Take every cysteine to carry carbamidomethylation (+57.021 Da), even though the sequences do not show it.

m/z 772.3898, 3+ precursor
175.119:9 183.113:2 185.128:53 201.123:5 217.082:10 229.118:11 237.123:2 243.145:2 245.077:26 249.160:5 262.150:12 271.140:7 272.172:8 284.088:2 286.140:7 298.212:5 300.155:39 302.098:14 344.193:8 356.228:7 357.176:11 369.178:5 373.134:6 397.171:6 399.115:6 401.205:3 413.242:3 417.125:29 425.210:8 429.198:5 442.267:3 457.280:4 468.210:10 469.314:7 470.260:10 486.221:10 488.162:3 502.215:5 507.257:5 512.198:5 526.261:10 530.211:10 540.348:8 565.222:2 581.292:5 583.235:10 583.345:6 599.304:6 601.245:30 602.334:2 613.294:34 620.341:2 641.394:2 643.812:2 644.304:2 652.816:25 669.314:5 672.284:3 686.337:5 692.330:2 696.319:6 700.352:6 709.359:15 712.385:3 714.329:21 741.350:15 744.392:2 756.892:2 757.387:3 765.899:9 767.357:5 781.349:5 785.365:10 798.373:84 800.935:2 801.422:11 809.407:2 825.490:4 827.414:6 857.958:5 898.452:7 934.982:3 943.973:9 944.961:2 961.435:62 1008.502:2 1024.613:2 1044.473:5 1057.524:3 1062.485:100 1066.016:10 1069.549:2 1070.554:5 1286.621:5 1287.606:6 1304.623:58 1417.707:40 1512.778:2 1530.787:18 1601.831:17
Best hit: ALDEGDIALLK(+114.04)TYGQSTYSR
How sure: very strong, 99%
Also possible: none close
PTMs: a diglycine remnant of ubiquitin on K11
Formula: C100H159N27O36
Theoretical neutral mass: 2314.1441 Da
Cleavages seen: 18 of 19
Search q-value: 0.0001
Source protein: 26S proteasome regulatory subunit 7 (Psmc2, P46471)
Location: 24-43
Protein's organism: Mus musculus
Observed mass: 2314.148 Da
Explained peaks: 175.119: y1; 262.150: y2; 425.210: y3; 526.261: y4; 613.294: y5; 741.350: y6; 798.373: y7; 961.435: y8; 1062.485: y9; 1304.623: y10; 652.816: y10++; 1417.707: y11; 709.359: y11++; 1530.787: y12; 765.899: y12++; 1601.831: y13; 801.422: y13++; 857.958: y14++; 1008.502: y17++; 1066.016: y18++; 185.128: b2; 300.155: b3; 429.198: b4; 486.221: b5; 601.245: b6; 714.329: b7; 785.365: b8; 898.452: b9; 781.349: y7-NH3; 1044.473: y9-H2O; 1286.621: y10-H2O; 1287.606: y10-NH3; 643.812: y10-H2O++; 644.304: y10-NH3++; 700.352: y11-H2O++; 1512.778: y12-H2O; 756.892: y12-H2O++; 757.387: y12-NH3++; 934.982: y16-H2O++; 468.210: b5-H2O; 583.235: b6-H2O; 696.319: b7-H2O; 767.357: b8-H2O; 401.205: a4; 686.337: a7; 201.123: int LD-CO; 217.082: int DE-CO; 229.118: int LD; 245.077: int DE; 284.088: int DEG-H2O; 286.140: int GDI; 298.212: int IAL; 302.098: int DEG; 344.193: int K(+114.04)T; 356.228: int LK(+114.04); 357.176: int GDIA; 413.242: int DIAL; 417.125: int DEGD; 457.280: int LK(+114.04)T; 469.314: int LLK(+114.04); 507.257: int K(+114.04)TY; 540.348: int ALLK(+114.04); 620.341: int LK(+114.04)TY

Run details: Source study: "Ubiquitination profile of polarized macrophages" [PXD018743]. The sample analysed here came from Mus musculus. The sample: material: macrophages; treatment: interleukin-4; extract: K-ε-GG ubiquitin remnant peptide enrichment. The proteins were cleaved with trypsin. Instrument: Q Exactive; fragmentation: HCD.